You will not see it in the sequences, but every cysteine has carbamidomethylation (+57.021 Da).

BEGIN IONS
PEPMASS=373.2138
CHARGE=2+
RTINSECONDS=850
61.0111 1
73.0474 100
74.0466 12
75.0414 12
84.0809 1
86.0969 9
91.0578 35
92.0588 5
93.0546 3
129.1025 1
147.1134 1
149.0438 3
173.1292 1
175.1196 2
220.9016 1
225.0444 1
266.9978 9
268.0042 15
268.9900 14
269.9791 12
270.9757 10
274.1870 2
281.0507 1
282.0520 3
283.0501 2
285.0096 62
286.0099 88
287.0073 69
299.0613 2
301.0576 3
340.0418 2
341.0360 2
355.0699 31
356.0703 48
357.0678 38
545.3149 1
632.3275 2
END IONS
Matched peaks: 86.0969 [L/I immonium], 632.3275 [y6], 274.1870 [y2], 175.1196 [y1], 545.3149 [y5], 173.1292 [a2]
Hits: {"ISAAEVR": "90%"}
PTMs: none; Molecular formula: C31H56N10O11; Mass error: +0.1 ppm; Backbone bonds with an ion: 4 of 6; From protein: GMP synthase [glutamine-hydrolyzing] (guaA, Q04JQ8); Location: 45-51; Measured neutral mass: 744.413 Da; Order not fixed by the main ion series: A3-E5

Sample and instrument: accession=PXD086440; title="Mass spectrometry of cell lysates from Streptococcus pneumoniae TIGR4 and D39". Species listed for the study: Streptococcus pneumoniae TIGR4 and Streptococcus pneumoniae D39. Sample conditions: strain: TIGR4; genotype: wild type; material: cell lysate; extract: size-exclusion fractions 4-5, >10 kDa, SDS-PAGE band. The protein sample was treated with trypsin for digestion. The measurements were made on Q Exactive HF.